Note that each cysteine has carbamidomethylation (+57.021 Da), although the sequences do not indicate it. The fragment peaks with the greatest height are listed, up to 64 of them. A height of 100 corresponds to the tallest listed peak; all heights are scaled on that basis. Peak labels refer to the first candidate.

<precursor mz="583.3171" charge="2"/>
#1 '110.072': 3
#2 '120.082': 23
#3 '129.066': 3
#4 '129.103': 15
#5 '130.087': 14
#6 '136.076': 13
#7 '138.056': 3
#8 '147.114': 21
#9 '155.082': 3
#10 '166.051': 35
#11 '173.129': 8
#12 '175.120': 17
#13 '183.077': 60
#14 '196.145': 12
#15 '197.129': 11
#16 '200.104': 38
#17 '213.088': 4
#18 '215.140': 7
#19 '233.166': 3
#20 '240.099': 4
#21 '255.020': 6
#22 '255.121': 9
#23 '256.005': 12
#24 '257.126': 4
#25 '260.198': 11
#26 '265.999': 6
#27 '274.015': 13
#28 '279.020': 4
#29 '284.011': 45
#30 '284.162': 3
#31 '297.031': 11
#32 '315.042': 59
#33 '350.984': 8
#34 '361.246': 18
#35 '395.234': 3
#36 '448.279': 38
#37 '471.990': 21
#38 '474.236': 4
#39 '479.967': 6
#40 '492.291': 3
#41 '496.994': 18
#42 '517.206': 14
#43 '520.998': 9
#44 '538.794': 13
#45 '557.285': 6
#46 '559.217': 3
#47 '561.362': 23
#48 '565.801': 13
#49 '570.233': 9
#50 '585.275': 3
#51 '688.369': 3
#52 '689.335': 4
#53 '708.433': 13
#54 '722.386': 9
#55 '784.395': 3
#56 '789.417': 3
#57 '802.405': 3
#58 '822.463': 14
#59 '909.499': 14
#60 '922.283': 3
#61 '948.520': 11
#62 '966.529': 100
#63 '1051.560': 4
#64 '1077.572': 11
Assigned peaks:
147.114  y1 +K
260.198  y2 +L
361.246  y3 +T
448.279  y4 +S
561.362  y5 +L
708.433  y6 +F
909.499  y8 +SN
966.529  y9 +G
200.104  b2 +AQ
257.126  b3 +G
129.103  y1-H2O
130.087  y1-NH3
948.520  y9-H2O
1077.572  y10-NH3
538.794  y10-H2O²⁺
183.077  b2-NH3
240.099  b3-NH3
197.129  int TL-H2O
215.140  int TL
120.082  immonium F
Peptide: AQGSNFLSTLK
Match confidence: 99%
PTMs: none | Molecular formula: C51H84N14O17 | Calculated mass: 1164.6139 Da | Precursor mass error: +4.9 ppm | Backbone bonds with an ion: 8 of 10 | From protein: Palmitoyltransferase ZDHHC18 (ZDHHC18, Q9NUE0) | Protein positions: 263-273 | Protein's organism: Homo sapiens | Order taken from the database: A1-Q2, S4-N5

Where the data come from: Origin (species): Homo sapiens. Peptides were generated by digestion with trypsin. For these spectra the fragmentation method was HCD.